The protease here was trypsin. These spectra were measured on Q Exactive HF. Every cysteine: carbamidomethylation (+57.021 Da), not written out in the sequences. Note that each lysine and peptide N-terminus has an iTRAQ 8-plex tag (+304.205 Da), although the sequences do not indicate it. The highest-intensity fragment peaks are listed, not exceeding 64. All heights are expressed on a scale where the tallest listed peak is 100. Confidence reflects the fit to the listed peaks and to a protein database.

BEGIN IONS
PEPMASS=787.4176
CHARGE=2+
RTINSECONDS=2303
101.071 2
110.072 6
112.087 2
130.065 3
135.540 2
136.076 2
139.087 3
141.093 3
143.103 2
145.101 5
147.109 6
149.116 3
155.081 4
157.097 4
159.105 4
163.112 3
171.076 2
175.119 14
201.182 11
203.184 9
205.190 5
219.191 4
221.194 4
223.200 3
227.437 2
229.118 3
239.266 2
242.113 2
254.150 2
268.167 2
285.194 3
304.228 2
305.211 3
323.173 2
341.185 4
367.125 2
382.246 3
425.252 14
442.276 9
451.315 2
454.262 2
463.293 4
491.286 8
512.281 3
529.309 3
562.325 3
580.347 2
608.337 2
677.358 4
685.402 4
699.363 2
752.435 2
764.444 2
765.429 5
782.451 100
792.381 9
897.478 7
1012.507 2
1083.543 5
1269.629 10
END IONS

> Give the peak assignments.
175.12	y1
442.28	y4
529.31	y5
685.40	y7
782.45	y8
897.48	y9
1012.51	y10
1083.54	y11
491.29	b1
562.33	b2
677.36	b3
792.38	b4
425.25	y4-NH3
512.28	y5-NH3
764.44	y8-H2O
765.43	y8-NH3
463.29	a1
155.08	int. PG
157.10	int. GV
242.11	int. SPG
254.15	int. PGV
268.17	int. PGI
341.19	int. PGVS
112.09	imm. R-NH3
305.21	cleaved tag

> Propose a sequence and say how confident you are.
WADDPGVSPGIR
Estimated confidence: high, 99%
Not ruled out: none found

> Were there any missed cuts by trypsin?
Count: 0.

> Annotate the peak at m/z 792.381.
The identity of the m/z 792.381 peak is b4: the first 4 residues (WADD), charge 1+.

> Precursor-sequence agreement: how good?
The theoretical m/z is 787.4174, which gives an error of +0.2 ppm.

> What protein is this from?
LIM domain-containing protein 1 (LIMD1, A0A452F0Y1), residues 189 to 200; it is shared, with other genes numbering 1.